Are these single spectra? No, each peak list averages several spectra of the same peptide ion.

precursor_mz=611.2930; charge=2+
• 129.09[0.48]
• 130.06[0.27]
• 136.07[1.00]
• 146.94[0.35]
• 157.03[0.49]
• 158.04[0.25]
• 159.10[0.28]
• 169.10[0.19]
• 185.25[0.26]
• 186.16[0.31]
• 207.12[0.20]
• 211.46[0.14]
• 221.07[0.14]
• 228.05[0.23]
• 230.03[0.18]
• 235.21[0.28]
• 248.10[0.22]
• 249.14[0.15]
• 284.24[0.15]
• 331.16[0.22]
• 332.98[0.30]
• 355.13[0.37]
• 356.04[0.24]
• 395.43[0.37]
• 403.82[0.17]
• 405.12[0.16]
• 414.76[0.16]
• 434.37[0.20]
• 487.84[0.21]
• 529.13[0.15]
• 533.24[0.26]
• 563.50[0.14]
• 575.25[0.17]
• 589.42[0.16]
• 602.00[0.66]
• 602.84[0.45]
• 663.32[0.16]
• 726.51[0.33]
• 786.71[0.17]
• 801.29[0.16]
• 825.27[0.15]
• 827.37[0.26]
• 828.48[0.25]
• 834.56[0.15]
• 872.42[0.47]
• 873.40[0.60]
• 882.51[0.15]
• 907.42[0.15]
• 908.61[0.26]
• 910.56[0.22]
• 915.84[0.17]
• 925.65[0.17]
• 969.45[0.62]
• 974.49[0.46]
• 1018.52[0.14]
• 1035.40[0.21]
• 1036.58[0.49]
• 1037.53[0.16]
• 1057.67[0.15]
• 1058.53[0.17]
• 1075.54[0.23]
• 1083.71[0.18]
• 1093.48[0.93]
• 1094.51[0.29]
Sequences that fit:
1) KGYFDSEFTK - 99%
Modified residues: none | Calculated mass: 1220.5714 Da | Bond coverage: 7 of 9 | Order not shown by the fragments: D5-E7
Annotation:
y2 +TK: 248.10
y3 +F: 395.43
y6 +DSE: 726.51
y7 +F: 873.40
y8 +Y: 1036.58
y9 +G: 1093.48
b2 +KG: 186.16
b7: 827.37
b8 +F: 974.49
b9 +T: 1075.54
y1-H2O: 129.09
y8-H2O: 1018.52
b2-NH3: 169.10
b3-H2O: 331.16
b9-NH3: 1058.53
precursor-H2O 2+: 602.00
imm(Y): 136.07
y8 M+1: 1037.53
y9 M+1: 1094.51

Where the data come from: In terms of species, the sample is from Escherichia coli. The fragmentation method was HCD. Low-resolution MS/MS; allow 0.5 m/z on fragment masses.